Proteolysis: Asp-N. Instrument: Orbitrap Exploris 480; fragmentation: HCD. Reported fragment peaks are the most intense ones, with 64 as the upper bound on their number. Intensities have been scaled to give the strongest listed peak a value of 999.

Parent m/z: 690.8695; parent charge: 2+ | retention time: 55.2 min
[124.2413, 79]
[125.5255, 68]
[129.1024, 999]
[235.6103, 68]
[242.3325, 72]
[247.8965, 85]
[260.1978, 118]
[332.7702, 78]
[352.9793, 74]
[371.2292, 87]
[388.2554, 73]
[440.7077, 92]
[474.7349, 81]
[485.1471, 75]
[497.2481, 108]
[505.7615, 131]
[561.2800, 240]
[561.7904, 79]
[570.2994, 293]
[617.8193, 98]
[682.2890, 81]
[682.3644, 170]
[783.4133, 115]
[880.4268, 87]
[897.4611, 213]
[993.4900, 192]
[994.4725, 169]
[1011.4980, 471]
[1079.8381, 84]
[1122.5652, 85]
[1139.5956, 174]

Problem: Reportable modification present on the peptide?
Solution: None.

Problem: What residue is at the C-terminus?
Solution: Lysine (K).

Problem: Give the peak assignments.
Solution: [(260.20, "y2"), (388.26, "y3"), (783.41, "y7"), (897.46, "y8"), (1011.50, "y9"), (1139.60, "y10"), (570.30, "y10^2"), (993.49, "b10"), (497.25, "b10^2"), (561.28, "b11^2"), (617.82, "b12^2"), (129.10, "y1-18"), (371.23, "y3-17"), (880.43, "y8-17"), (994.47, "y9-17"), (1122.57, "y10-17"), (561.79, "y10-17^2"), (682.36, "prec-17^2")]

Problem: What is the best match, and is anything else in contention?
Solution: AGIKNNSNGHQLK
Estimated confidence: 99%

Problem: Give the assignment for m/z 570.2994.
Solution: The annotation at m/z 570.2994 is y10^2, which stands for the last 10 residues (KNNSNGHQLK), charge 2+.

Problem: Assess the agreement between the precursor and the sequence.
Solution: The calculated m/z equals 690.8708; accordingly, the error equals -1.8 ppm.

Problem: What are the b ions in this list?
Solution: b10, b11 and b12.

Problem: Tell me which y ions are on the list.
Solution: y2, y3, y7, y8, y9 and y10.